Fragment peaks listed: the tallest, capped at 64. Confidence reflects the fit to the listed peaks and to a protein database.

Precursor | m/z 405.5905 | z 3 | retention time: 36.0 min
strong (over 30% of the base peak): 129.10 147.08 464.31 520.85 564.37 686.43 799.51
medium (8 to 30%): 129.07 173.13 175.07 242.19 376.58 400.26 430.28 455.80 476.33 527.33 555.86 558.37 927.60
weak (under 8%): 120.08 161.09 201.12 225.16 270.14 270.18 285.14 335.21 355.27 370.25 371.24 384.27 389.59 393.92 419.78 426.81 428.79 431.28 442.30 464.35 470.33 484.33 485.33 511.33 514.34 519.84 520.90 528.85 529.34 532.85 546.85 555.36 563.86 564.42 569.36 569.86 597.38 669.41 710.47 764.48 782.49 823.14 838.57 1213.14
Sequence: SSLKLQKRLAA, high, 99%
Formula: C53H99N17O15
Calculated mass: 1213.7507 Da
Mass error: -0.8 ppm
Explained intensity: 66%
Cleavages seen: 8 of 10
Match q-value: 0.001
Source protein: Ribosomal protein L19 (LOC113496638, A0A7E5VTX2)
Position in protein: 2-12
Neutral mass: 1213.750 Da
Peptide ends: one end was not made by the enzyme
Order not fixed by the main ion series: R8-L9
Peak annotations: 799.51 is y(7), 520.85 is y(9) 2+, 464.31 is y(8) 2+, 564.37 is y(10) 2+, 147.08 is a(2), 686.43 is y(6), 558.37 is y(5), 175.07 is b(2), 173.13 is int SL-CO, 455.80 is y(8)-NH3 2+, 376.58 is y(10) 3+, 430.28 is y(4), 242.19 is int LK, 400.26 is y(7) 2+, 927.60 is y(8), 555.86 is y(10)-NH3 2+, 161.09 is y(2), 669.41 is y(6)-NH3, 442.30 is int SLKL, 201.12 is int SL, 511.33 is b(5)-H2O, 370.25 is int KLQ, 355.27 is int LKL, 335.21 is y(6)-NH3 2+, 270.14 is b(3)-H2O, 555.36 is y(10)-H2O 2+, 782.49 is y(7)-NH3

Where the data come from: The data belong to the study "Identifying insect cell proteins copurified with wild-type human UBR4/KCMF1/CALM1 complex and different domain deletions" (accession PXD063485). Source organism: Trichoplusia ni. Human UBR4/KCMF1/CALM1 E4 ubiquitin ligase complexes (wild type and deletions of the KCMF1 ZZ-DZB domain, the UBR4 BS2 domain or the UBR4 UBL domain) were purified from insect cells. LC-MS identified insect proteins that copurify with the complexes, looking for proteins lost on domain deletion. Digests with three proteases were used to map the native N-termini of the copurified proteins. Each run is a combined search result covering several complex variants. Conditions of this sample: strain: High Five cells; material: purified recombinant human UBR4/KCMF1/CALM1 complex with copurified insect proteins; extract: HisTrap affinity and size-exclusion purification. Digestion: Asp-N. The instrument in this experiment was Orbitrap Exploris 480; ions were fragmented by HCD.